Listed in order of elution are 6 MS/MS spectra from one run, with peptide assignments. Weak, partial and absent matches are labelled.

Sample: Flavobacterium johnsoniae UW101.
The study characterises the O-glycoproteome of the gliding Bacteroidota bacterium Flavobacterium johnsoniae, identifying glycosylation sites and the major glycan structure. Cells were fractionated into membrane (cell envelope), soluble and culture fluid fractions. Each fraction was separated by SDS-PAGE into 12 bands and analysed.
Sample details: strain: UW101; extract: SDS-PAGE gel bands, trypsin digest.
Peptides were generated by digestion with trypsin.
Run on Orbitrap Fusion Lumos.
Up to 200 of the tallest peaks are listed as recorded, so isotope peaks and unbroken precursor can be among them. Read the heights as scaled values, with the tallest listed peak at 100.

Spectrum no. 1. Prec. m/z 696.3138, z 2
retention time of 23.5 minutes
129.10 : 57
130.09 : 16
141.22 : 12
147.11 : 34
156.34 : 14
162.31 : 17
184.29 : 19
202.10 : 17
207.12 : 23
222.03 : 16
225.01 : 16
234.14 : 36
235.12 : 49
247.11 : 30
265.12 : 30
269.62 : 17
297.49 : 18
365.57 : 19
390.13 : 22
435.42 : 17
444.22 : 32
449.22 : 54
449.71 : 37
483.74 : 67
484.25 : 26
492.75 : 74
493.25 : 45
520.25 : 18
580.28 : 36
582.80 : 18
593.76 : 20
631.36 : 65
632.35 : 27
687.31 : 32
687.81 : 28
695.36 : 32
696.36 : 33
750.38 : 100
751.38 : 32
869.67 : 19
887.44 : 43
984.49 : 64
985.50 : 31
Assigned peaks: y1 +K (147.11); y2 +S (234.14); y5 +C[+71.0371]TA (580.28); y7 +GI (750.38); y8 +H (887.44); y8 2+ (444.22); y9 +P (984.49); y9 2+ (492.75); y1-H2O (129.10); y1-NH3 (130.09); y9-H2O 2+ (483.74); b3-H2O (390.13); a2 (265.12); prec-H2O 2+ (687.31); internal-PH-CO (207.12); internal-PH (235.12); y9-H2O 2+ isotope (484.25); y9 2+ isotope (493.25); prec-H2O 2+ isotope (687.81); y7 isotope (751.38); y9 isotope (985.50)
Best match: EYDPHGIC[+71.0371]TASK
Match confidence: favoured
Other contenders: none

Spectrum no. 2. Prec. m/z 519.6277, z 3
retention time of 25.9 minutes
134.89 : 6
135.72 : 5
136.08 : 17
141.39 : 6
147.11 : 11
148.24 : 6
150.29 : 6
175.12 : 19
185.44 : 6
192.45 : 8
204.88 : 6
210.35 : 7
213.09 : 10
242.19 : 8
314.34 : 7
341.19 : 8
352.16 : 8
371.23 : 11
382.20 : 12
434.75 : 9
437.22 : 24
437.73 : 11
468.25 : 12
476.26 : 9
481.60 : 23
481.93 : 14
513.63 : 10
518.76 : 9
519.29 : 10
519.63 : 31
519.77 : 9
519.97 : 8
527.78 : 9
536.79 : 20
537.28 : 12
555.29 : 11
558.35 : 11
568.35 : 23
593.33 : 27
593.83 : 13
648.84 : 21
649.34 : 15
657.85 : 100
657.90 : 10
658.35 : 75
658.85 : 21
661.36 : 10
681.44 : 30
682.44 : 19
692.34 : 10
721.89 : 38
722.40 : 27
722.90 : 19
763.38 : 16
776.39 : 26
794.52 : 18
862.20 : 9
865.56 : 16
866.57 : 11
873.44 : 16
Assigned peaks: y1 +R (175.12); y5 (558.35); y8 2+ +TFE (468.25); y9 2+ +H (536.79); y10 2+ +L (593.33); y11 2+ +E (657.85); y12 2+ +K (721.89); y12 3+ (481.60); b2 +IK (242.19); b3 +E (371.23); y9-H2O 2+ (527.78); y11-H2O 2+ (648.84); prec 3+ (519.29); y12 3+ isotope (481.93); prec 3+ isotope (519.63); prec 3+ 2nd isotope (519.97); y9 2+ isotope (537.28); y10 2+ isotope (593.83); y11 2+ isotope (658.35); y11 2+ 2nd isotope (658.85); y12 2+ isotope (722.40); y12 2+ 2nd isotope (722.90)
Best match: IKELHTFEGLGRR picked at isotope +1
Match confidence: secure
Other contenders: none

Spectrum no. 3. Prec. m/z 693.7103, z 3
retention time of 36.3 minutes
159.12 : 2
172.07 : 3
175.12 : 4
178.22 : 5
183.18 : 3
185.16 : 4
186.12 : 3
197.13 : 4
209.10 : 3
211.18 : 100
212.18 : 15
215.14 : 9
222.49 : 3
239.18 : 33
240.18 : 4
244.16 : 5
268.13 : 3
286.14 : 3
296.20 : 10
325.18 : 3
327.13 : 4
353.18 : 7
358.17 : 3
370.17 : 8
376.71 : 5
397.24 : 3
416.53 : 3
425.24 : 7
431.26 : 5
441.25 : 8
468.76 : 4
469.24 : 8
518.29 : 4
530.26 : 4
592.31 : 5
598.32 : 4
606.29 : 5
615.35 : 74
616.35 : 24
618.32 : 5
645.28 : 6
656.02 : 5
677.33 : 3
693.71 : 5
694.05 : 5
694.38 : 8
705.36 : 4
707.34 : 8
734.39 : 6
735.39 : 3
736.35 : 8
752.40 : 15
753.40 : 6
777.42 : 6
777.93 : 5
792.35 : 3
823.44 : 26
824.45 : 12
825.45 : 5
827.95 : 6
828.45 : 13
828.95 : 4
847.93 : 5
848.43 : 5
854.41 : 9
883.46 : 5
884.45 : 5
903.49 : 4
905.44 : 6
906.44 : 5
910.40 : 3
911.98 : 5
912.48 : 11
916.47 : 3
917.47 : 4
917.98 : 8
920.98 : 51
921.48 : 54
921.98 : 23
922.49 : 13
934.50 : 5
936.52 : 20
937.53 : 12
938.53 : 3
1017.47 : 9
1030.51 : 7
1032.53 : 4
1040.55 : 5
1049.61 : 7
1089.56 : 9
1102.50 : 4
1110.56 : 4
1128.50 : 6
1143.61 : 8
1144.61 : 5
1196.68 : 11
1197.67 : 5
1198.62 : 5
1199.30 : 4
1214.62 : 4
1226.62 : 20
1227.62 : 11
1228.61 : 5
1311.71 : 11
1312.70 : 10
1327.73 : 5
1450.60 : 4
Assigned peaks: y4 (431.26); y5 +S (518.29); y6 +P (615.35); y7 +H (752.40); y7 2+ (376.71); y8 +A (823.44); y9 +I (936.52); y9 2+ (468.76); y10 +I (1049.61); y11 +F (1196.68); y12 +D (1311.71); y15 2+ +GGK (777.42); y16 2+ +T (827.95); y18 2+ +GE (920.98); b2 +[+26.0157]-IV (239.18); b3 +G (296.20); b4 +E (425.24); b9 (883.46); b10 +F (1030.51); b11 +I (1143.61); b13 +IA (1327.73); b18 2+ (917.47); y6-NH3 (598.32); y7-H2O (734.39); y18-H2O 2+ (911.98); y18-NH3 2+ (912.48); a2 (211.18); a4 (397.24); prec 3+ (693.71); internal-GK (186.12); internal-AH (209.10); internal-VGE-H2O (268.13); internal-VGE (286.14); internal-GGKD (358.17); internal-PSAN (370.17); internal-PSANV (469.24); a2 isotope (212.18); b2 isotope (240.18); y6 isotope (616.35); prec 3+ isotope (694.05); prec 3+ 2nd isotope (694.38); y7-H2O isotope (735.39); y7 isotope (753.40); y15 2+ isotope (777.93); y8 isotope (824.45); y8 2nd isotope (825.45); b9 isotope (884.45); b18 2+ isotope (917.98); y18 2+ isotope (921.48); y18 2+ 2nd isotope (921.98); y18 2+ 3rd isotope (922.49); y9 isotope (937.53); y9 2nd isotope (938.53); b11 isotope (1144.61); y11 isotope (1197.67); y12 isotope (1312.70)
Best match: [+26.0157]-IVGETGGKDFIIAHPSANVK
Match confidence: favoured
Other contenders: none

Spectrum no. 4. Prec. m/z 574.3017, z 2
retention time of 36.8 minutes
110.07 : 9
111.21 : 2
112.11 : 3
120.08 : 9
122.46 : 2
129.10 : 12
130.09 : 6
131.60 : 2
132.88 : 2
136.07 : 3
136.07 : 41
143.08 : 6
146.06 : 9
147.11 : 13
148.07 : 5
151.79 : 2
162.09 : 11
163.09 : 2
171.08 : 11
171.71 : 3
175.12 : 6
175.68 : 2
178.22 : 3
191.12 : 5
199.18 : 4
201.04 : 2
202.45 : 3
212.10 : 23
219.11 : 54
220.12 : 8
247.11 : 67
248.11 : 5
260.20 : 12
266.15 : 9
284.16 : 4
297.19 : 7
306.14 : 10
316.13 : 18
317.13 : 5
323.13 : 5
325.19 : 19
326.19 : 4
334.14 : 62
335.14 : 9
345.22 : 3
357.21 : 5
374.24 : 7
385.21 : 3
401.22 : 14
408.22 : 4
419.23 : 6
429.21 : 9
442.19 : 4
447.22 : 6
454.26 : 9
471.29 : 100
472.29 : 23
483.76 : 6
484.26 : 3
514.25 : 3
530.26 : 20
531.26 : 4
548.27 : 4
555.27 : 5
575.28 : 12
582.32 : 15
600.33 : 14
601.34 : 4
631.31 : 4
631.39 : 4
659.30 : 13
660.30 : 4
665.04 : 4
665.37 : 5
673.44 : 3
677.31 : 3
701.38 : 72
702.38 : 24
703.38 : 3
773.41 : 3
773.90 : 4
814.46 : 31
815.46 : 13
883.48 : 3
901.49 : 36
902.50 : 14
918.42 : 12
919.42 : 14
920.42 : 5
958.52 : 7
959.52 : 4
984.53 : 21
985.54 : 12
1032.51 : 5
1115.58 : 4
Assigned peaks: y1 +K (147.11); y2 +I (260.20); y3 +N (374.24); y4 +P (471.29); y5 +E (600.33); y6 +T (701.38); y7 +L (814.46); y8 +S (901.49); y9 +G (958.52); b2 +[+26.0157]-YG (247.11); b3 +S (334.14); b4 +L (447.22); b5 +T (548.27); b6 +E (677.31); y1-H2O (129.10); y1-NH3 (130.09); y3-NH3 (357.21); y4-NH3 (454.26); y5-H2O (582.32); y8-H2O (883.48); b3-H2O (316.13); b4-H2O (429.21); b5-H2O (530.26); b6-H2O (659.30); a1 (162.09); a2 (219.11); a3 (306.14); a4 (419.23); internal-PN (212.10); internal-PNI (325.19); internal-TEPN (442.19); immonium Y (136.07); a1 isotope (163.09); a2 isotope (220.12); b2 isotope (248.11); b3-H2O isotope (317.13); internal-PNI isotope (326.19); b3 isotope (335.14); y4 isotope (472.29); b5-H2O isotope (531.26); y5 isotope (601.34); b6-H2O isotope (660.30); y6 isotope (702.38); y7 isotope (815.46); y8 isotope (902.50); y9 isotope (959.52)
Best match: [+26.0157]-YGSLTEPNIK
Match confidence: favoured
Other contenders: none

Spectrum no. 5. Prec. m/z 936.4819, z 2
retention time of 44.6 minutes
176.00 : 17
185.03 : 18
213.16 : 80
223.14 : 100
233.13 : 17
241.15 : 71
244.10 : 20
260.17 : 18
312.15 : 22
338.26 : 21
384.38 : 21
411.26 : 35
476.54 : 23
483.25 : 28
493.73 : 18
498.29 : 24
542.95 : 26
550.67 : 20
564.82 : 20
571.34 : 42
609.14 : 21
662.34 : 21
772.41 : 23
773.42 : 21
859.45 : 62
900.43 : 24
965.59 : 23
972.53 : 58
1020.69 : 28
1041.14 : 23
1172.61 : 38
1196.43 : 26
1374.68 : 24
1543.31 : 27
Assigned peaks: y5 (571.34); y7 +SN (772.41); y8 +S (859.45); y9 +I (972.53); y11 +AE (1172.61); y13 +SD (1374.68); b2 +[+26.0157]-IT (241.15); b4 +LG (411.26); b5 +S (498.29); b9 (900.43); b2-H2O (223.14); a2 (213.16); internal-PDV (312.15)
Best match: [+26.0157]-ITLGSSDAEISSNPDVIK
Match confidence: uncertain
Other contenders: none

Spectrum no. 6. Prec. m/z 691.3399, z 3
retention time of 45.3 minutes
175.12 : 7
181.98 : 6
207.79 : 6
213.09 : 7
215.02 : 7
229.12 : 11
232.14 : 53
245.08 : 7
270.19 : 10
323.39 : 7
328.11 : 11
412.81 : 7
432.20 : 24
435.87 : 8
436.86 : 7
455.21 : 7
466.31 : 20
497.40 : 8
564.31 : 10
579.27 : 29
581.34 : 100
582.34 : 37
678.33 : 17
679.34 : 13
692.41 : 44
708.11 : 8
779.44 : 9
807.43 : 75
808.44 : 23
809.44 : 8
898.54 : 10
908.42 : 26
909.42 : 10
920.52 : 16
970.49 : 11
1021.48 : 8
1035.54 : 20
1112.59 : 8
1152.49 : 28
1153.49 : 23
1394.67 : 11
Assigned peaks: y1 +R (175.12); y2 +G (232.14); y15 2+ (908.42); b4 (466.31); b5 +D (581.34); b5-NH3 (564.31); internal-PLDE (455.21); b5 isotope (582.34)
Best match: VRPLDEM[+15.9949]VDIYYESIGR picked at isotope +1
Match confidence: uncertain
Other contenders: none